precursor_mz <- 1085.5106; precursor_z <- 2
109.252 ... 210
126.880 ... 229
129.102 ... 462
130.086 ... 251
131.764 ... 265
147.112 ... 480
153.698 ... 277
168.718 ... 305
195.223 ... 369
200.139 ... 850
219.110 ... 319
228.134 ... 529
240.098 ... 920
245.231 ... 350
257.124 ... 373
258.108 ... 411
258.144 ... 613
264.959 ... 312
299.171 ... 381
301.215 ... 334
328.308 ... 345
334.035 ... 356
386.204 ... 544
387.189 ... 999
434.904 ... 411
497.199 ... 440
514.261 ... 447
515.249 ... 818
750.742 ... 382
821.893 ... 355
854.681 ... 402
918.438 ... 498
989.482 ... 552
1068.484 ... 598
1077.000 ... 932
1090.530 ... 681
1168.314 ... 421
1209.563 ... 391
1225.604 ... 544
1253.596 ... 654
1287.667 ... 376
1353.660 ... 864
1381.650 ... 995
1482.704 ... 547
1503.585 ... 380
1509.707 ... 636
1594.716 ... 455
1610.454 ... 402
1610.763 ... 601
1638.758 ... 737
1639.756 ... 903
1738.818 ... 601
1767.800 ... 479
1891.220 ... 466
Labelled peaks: y1+ at 147.112, y13++ at 821.893, b2+ at 228.134, b3+ at 299.171, b8+ at 918.438, b9+ at 989.482, b10+ at 1090.530, b11+ at 1253.596, b12+ at 1381.650, b13+ at 1509.707, b14+ at 1638.758, y1-H2O+ at 129.102, y1-NH3+ at 130.086, y2-H2O+ at 258.144, y3-H2O+ at 386.204, y3-NH3+ at 387.189, y4-H2O+ at 514.261, y4-NH3+ at 515.249, a2+ at 200.139, a12+ at 1353.660, a14+ at 1610.763, precursor-NH3++ at 1077.000, internal QE-H2O at 240.098, internal QQ at 257.124, internal QE at 258.108, b14+ 13C at 1639.756
Interpretation: NLANDRFSATYQQEQQEK
Match confidence: near certain
Alternatives: none in contention
Mods: none
Error: -0.9 ppm
Intensity explained: 60%
Measured neutral mass: 2169.007 Da

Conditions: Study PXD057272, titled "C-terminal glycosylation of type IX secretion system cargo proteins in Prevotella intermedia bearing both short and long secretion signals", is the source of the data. Sample species: Prevotella intermedia ATCC 25611 = DSM 20706. The sample: strain: ATCC 25611; medium: brain-heart infusion and tryptic soy broth with hemin, vitamin K and cysteine; time: 24 h growth. Proteolysis: trypsin. Mass spectrometer used: Orbitrap Fusion Lumos.